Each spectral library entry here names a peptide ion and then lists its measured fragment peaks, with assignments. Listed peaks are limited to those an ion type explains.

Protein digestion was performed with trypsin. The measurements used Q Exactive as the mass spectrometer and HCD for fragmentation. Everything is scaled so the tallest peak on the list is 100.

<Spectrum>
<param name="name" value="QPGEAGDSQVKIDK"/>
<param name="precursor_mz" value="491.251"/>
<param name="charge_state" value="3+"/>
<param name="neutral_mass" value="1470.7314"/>
<mz_values>102.055 129.066 129.102 130.086 147.112 159.076 187.071 208.108 209.092 216.097 244.092 258.109 262.140 357.213 375.223 394.173 395.158 409.243 465.208 466.756 485.247 485.307 495.265 503.317 522.229 530.785 584.377 602.386 605.805 623.815 637.257 654.311 724.287 730.443 817.479 852.344 951.414</mz_values>
<intensity_values>16 14 61 46 62 34 100 25 87 14 10 22 40 16 36 7 13 44 5 9 58 5 49 26 13 83 5 32 10 23 51 10 11 10 15 17 7</intensity_values>
<ann>"immonium E" "internal-AG" "y1-H2O" "y1-NH3" "y1" "internal-GE-CO" "internal-GE" "b2-H2O" "b2-NH3" "internal-SQ" "internal-AGD" "internal-GEA" "y2" "y3-H2O" "y3" "b4-H2O" "b4-NH3" "y7 2+" "b5-H2O" "y8 2+" "precursor-H2O 3+" "y4-H2O" "y9 2+" "y4" "b6-H2O" "y10 2+" "y5-H2O" "y5" "b12 2+" "y12 2+" "b7-H2O" "b13-H2O 2+" "b8-H2O" "y6" "y7" "b9-H2O" "b10-H2O"</ann>
</Spectrum>
P(correct): 99%

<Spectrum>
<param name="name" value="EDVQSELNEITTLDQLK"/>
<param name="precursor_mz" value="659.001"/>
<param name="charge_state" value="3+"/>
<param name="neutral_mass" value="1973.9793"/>
<mz_values>147.113 187.144 197.128 203.102 215.139 216.098 217.081 226.081 227.066 228.134 244.092 245.076 260.196 312.155 326.134 330.164 343.162 344.146 357.177 371.228 388.255 444.207 454.193 458.225 472.204 503.281 559.241 616.366 644.367 670.266 688.277 717.414 818.461 915.407 931.543 1026.435 1044.443 1060.587 1174.633</mz_values>
<intensity_values>5 4 4 3 11 5 6 4 6 13 14 14 4 3 9 3 6 4 12 4 6 4 10 5 7 22 4 23 3 6 9 35 100 7 19 9 18 6 4</intensity_values>
<ann>"y1" "internal-IT-CO" "internal-IT-H2O" "internal-TT" "internal-IT" "internal-QS" "a2" "internal-NE-H2O" "b2-H2O" "internal-VQ" "internal-NE" "b2" "y2" "internal-SEL-H2O" "b3-H2O" "internal-SEL" "internal-DVQ" "b3" "internal-ELN" "y3-NH3" "y3" "a4" "b4-H2O" "internal-QSEL" "b4" "y4" "b5" "y5" "y11 2+" "b6-H2O" "b6" "y6" "y7" "b8" "y8" "b9-H2O" "b9" "y9" "y10"</ann>
</Spectrum>
P(correct): 99%